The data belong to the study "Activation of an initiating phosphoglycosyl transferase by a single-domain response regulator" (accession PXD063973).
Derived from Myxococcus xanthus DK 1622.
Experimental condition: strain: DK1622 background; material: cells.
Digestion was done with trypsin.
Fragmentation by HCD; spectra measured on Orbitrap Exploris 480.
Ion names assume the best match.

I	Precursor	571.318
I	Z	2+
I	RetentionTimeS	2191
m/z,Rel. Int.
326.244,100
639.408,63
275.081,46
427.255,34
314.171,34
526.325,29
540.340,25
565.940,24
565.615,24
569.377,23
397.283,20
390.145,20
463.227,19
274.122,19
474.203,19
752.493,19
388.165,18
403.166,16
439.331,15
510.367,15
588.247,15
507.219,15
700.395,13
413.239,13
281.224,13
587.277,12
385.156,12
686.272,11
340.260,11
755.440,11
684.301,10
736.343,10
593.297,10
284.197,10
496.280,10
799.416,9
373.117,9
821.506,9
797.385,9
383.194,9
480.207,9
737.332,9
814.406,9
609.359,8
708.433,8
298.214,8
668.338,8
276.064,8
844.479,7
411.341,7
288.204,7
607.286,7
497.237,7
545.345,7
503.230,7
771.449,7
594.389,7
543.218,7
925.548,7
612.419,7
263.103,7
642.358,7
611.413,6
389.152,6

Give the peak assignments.
390.145 is y3 +C[Carbamidomethyl]NP, 503.230 is y4 +L, 326.244 is b3 +VLL, 439.331 is b4 +I, 510.367 is b5 +A, 639.408 is b6 +E, 752.493 is b7 +L, 373.117 is y3-NH3, 611.413 is a6, 298.214 is internal-LIA, 314.171 is internal-IAE, 340.260 is internal-LLI, 385.156 is internal-ELC[Carbamidomethyl]-H2O, 388.165 is internal-LC[Carbamidomethyl]N, 403.166 is internal-ELC[Carbamidomethyl], 427.255 is internal-LIAE, 474.203 is internal-AELC[Carbamidomethyl]

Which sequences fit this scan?
  VLLIAELC[Carbamidomethyl]NP (confidence 0.98)

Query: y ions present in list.
y3 and y4.

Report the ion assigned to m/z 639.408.
m/z 639.408 corresponds to b6, i.e. the first 6 residues (VLLIAE), charge 1+.

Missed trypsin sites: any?
Missed cleavages: none.